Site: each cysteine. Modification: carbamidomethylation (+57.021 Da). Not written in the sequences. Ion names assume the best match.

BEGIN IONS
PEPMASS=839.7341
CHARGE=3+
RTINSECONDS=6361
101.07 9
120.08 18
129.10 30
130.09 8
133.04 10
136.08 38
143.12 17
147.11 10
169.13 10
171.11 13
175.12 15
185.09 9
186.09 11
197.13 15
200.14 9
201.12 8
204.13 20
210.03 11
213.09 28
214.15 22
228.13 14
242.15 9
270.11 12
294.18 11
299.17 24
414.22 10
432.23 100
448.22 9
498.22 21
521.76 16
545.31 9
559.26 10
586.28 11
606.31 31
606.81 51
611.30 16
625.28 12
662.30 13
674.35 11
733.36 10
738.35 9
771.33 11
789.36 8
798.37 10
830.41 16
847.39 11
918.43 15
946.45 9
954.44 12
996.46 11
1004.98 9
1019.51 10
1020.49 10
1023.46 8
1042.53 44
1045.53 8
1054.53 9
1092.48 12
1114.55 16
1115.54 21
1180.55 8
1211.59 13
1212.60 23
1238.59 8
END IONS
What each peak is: y1 +K (147.11); y2 +G (204.13); y4 +PM (432.23); y5 +I (545.31); y6 +E (674.35); y10 (1042.53); y10++ (521.76); b2 +GI (171.11); b3 +G (228.13); b6 +QTE (586.28); b8 +PD (798.37); b11 +PAG (1023.46); y1-H2O (129.10); y1-NH3 (130.09); y4-H2O (414.22); b12-H2O (1092.48); a2 (143.12); a3 (200.14); int. PDG (270.11); int. IGQ (299.17); int. PDGVE (498.22); imm(Q) (101.07); imm(Y) (136.08)
Peptide candidates: {"GIGQTEPDPAGSYTTPDGVEIPMGK": 0.90}
Backbone bonds with an ion: 11 of 24; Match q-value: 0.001; From protein: Poly [ADP-ribose] polymerase (DPMN_086853, A0A9D4KS60); Precursor neutral mass: 2516.180 Da

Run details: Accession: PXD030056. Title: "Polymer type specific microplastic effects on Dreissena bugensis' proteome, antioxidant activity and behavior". The sample was sourced from Dreissena rostriformis bugensis. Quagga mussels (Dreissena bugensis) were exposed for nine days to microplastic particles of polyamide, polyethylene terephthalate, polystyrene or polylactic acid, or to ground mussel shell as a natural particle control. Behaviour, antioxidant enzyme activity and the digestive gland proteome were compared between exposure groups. Sample conditions: material: digestive gland. Digest: trypsin. The instrument in this experiment was Q Exactive HF-X.